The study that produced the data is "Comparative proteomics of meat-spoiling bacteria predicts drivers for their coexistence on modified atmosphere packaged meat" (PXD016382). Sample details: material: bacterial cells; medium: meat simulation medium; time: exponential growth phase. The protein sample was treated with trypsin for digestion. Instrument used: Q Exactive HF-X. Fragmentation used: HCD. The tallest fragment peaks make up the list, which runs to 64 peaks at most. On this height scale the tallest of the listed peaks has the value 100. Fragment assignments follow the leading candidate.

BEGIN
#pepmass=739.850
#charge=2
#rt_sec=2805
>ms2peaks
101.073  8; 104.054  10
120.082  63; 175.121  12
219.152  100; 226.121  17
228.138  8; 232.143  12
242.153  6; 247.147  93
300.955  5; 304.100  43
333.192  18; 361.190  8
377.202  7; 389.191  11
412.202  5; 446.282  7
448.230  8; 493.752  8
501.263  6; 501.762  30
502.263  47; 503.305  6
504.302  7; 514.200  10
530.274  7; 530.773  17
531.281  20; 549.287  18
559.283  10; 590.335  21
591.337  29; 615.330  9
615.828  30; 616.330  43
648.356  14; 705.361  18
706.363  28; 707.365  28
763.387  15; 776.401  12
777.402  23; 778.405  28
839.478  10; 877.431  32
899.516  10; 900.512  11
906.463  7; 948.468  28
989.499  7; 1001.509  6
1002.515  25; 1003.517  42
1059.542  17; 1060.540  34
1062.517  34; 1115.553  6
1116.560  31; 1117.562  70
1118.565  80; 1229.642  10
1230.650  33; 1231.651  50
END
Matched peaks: {"175.121": "y1 +R", "377.202": "y3 +AM", "549.287": "y5 +TA", "648.356": "y6 +V", "763.387": "y7 +D", "877.431": "y8 +N", "948.468": "y9 +A", "1062.517": "y10 +N", "304.100": "b3 +MGD", "531.281": "y5-18", "514.200": "b5-17", "104.054": "imm M"}
Candidate: MGDLNANDVTAAMR
Assignment confidence: 0.99
Modified residues: none | Formula: C58H99N19O22S2 | Share of listed intensity explained: 17%